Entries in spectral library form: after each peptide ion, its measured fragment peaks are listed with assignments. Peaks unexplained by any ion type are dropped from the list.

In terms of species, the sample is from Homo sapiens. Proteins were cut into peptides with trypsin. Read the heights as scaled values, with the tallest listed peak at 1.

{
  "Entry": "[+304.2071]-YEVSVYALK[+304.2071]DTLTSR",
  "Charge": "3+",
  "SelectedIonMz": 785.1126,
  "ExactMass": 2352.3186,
  "masses": [175.118, 305.214, 468.275, 577.329, 597.320, 692.357, 696.387, 783.419, 864.471, 882.491, 883.491, 1045.556, 1116.587, 1237.743, 1471.838, 1657.946, 1869.035],
  "heights": [0.36, 0.24, 0.25, 1.00, 0.31, 0.25, 0.20, 0.37, 0.17, 0.17, 0.19, 0.19, 0.21, 0.15, 0.18, 0.20, 0.18],
  "ann": ["y1", "whole tag", "b1", "y5", "b2", "y6", "b3", "b4", "b5-H2O", "b5", "b5 M+1", "b6", "b7", "y8", "y10", "y12", "y14-NH3"]
}
ID confidence: very high